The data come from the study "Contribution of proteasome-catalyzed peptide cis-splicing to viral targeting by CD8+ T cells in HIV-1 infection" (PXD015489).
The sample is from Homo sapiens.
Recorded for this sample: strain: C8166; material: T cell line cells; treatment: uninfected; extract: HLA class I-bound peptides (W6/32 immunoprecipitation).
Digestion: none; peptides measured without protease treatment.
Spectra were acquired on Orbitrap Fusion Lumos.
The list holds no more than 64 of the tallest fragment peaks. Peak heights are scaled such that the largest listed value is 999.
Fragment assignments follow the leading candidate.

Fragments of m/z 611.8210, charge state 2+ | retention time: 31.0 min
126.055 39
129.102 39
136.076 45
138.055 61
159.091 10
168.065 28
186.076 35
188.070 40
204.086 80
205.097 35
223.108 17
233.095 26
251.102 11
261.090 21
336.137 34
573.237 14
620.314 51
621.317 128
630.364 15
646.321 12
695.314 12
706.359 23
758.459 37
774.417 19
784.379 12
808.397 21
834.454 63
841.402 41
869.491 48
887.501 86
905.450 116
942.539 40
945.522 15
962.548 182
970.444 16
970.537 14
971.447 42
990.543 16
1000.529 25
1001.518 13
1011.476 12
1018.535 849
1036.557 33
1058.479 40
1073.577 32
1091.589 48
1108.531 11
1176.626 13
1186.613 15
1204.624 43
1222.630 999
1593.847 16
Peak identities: 159.091 (immonium W) | 205.097 (y1) | 233.095 (a2) | 261.090 (b2) | 336.137 (y2) | 646.321 (b5) | 706.359 (y5) | 774.417 (b6) | 834.454 (y6) | 869.491 (b7-H2O) | 887.501 (b7) | 945.522 (y7-NH3) | 962.548 (y7) | 990.543 (a8) | 1000.529 (b8-H2O) | 1001.518 (b8-NH3) | 1018.535 (b8) | 1073.577 (y8-H2O) | 1091.589 (y8) | 1222.630 (precursor)
ID: MEKKEKLMW (99%)
Chemical formula: C55H91N13O14S2; Calculated monoisotopic mass: 1221.6250 Da; Share of listed intensity explained: 69%; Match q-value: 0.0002; Protein match: Nucleolar transcription factor 1 (UBTF, P17480); Position in protein: 522-530; Species: Homo sapiens